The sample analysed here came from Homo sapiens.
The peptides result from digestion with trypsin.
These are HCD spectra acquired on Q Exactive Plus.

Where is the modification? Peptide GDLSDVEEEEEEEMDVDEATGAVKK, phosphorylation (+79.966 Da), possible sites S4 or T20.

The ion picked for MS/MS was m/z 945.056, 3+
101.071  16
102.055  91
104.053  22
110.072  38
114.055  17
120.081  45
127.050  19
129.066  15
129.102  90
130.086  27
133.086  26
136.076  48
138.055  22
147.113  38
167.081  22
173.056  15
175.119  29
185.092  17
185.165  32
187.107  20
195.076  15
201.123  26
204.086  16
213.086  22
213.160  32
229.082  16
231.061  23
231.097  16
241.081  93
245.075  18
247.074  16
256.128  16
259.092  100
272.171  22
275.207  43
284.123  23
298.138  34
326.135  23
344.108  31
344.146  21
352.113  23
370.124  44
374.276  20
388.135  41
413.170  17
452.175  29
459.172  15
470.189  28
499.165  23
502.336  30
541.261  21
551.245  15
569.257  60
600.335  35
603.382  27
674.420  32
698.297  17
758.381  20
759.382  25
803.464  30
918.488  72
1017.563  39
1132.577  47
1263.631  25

The modified site is S4, giving GDLS(+79.97)DVEEEEEEEMDVDEATGAVKK. Putting the modification on S4 matches y9 at 918.488, y10 at 1017.563 and y11 at 1132.577; putting it on T20 does not.

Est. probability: 99%
Assignments: E immonium = 102.055; M immonium = 104.053; y1-H2O = 129.102; y1-NH3 = 130.086; y1 = 147.113; b2 = 173.056; y2 = 275.207; int. DVE-H2O = 326.135; int. DVE = 344.146; int. EEE-H2O = 370.124; y3 = 374.276; int. EEE = 388.135; int. DVDE = 459.172; b5-H3PO4 = 470.189; y5 = 502.336; b6-H3PO4 = 569.257; y6 = 603.382; y7 = 674.420; b7-H3PO4 = 698.297; y8 = 803.464; y9 = 918.488; y10 = 1017.563; y11 = 1132.577; y12 = 1263.631